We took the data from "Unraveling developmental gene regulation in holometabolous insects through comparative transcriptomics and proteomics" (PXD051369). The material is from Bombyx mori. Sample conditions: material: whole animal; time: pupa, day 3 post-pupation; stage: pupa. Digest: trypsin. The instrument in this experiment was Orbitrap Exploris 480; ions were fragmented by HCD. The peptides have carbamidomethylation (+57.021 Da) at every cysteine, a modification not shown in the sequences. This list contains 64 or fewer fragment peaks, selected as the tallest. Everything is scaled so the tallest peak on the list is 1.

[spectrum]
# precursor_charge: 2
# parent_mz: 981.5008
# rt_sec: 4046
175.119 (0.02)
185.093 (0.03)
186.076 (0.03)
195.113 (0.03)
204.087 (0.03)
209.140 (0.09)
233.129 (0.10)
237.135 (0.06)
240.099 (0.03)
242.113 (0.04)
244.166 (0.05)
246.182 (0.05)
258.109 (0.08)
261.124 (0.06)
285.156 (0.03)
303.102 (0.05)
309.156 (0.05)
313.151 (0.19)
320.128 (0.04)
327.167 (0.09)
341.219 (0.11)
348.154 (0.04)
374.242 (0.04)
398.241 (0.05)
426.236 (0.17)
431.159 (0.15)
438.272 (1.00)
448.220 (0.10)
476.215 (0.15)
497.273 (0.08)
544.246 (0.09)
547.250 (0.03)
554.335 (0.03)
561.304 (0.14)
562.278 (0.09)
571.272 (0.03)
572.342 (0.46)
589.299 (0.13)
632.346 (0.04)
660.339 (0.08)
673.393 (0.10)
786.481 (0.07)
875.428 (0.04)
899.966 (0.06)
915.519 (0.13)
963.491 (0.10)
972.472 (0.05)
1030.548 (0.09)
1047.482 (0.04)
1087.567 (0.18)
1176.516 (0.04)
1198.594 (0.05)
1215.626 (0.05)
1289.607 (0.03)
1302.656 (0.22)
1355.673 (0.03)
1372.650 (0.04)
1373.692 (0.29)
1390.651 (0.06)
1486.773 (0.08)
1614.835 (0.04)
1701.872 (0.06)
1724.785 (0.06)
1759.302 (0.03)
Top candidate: YPSGAIASQGN(deam)ELTPTQVK, near certain
Modifications: deamidation on N11; Formula: C85H136N22O31; Calculated mass: 1960.9742 Da; Error: +6.6 ppm; Intensity explained: 62%; Backbone bonds with an ion: 15 of 18
Fragment matches: y2 (246.182); y3 (374.242); y5 (572.342); y6 (673.393); y7 (786.481); y8 (915.519); y9 (1030.548); y10 (1087.567); y11 (1215.626); y12 (1302.656); y13 (1373.692); y14 (1486.773); y16 (1614.835); y17 (1701.872); y18++ (899.966); b2 (261.124); b3 (348.154); b5 (476.215); b6 (589.299); b7 (660.339); b9 (875.428); b11 (1047.482); b12 (1176.516); b13 (1289.607); b14 (1390.651); y5-H2O (554.335); y11-NH3 (1198.594); y13-H2O (1355.673); b14-H2O (1372.650); a2 (233.129); a5 (448.220); a6 (561.304); a7 (632.346); int. PS (185.093); int. PSG (242.113); int. PTQ-H2O (309.156); int. PSGA (313.151); int. PTQ (327.167); int. PTQV (426.236); int. PSGAIA (497.273)